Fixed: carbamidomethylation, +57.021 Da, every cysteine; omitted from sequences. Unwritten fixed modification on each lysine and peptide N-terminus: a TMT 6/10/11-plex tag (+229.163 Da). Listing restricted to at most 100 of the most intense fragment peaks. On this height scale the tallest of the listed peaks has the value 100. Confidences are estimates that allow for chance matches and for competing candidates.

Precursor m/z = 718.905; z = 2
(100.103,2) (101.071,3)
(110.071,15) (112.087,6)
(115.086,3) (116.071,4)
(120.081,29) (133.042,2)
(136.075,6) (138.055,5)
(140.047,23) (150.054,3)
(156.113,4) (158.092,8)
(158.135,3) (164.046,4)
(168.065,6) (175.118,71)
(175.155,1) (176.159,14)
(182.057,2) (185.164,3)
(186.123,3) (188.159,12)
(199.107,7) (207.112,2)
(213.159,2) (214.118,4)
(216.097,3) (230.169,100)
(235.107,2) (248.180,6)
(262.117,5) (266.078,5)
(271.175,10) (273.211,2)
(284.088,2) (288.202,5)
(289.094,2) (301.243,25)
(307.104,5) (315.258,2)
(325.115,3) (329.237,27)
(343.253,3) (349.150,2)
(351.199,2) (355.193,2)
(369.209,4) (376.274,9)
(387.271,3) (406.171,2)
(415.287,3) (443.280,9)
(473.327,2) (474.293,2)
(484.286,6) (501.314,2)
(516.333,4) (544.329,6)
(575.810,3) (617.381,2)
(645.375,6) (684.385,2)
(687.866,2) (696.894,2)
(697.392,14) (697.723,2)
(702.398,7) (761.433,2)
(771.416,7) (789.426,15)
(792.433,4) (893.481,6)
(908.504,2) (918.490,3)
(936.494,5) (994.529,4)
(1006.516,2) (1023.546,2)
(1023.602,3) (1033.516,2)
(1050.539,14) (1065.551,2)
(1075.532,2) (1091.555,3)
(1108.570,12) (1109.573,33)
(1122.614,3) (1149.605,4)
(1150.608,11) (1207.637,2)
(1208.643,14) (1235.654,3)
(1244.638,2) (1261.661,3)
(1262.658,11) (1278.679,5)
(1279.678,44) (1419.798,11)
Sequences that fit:
  VNTTGSFNVIR - 0.99
Modifications: only the fixed ones; Elemental formula: C60[13C]4H106N17[15N]O19; Protein match: 3-hydroxyacyl-CoA dehydrogenase type-2 (NEMVEDRAFT_v1g163220, A7RVM2); Position in protein: 118-128; Species: Nematostella vectensis; Measured neutral mass: 1435.795 Da; Order not fixed by the main ion series: none
Ions assigned: 112.09 [immonium R-NH3], 120.08 [immonium F], 158.09 [y1-NH3], 175.12 [y1], 230.17 [cleaved tag], 271.18 [y2-NH3], 288.20 [y2], 301.24 [a1], 329.24 [b1], 349.15 [SFN internal], 387.27 [y3], 406.17 [GSFN internal], 415.29 [a2], 443.28 [b2], 484.29 [y4-NH3], 501.31 [y4], 516.33 [a3], 544.33 [b3], 617.38 [a4], 645.38 [b4], 684.39 [b5-H2O], 702.40 [b5], 761.43 [a6], 771.42 [b6-H2O], 789.43 [b6], 792.43 [y7], 893.48 [y8], 908.50 [a7], 918.49 [b7-H2O], 936.49 [b7], 994.53 [y9], 1033.52 [b8-NH3], 1050.54 [b8], 1108.57 [y10], 1149.61 [b9]

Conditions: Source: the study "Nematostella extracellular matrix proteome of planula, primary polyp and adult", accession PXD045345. The biological material was derived from Nematostella vectensis. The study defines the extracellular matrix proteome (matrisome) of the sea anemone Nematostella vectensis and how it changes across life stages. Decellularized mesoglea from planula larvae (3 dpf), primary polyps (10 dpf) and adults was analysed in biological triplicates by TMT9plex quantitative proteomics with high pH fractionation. Sample conditions: material: decellularized mesoglea (extracellular matrix). The digesting enzyme was trypsin. Instrument for these spectra: Q Exactive.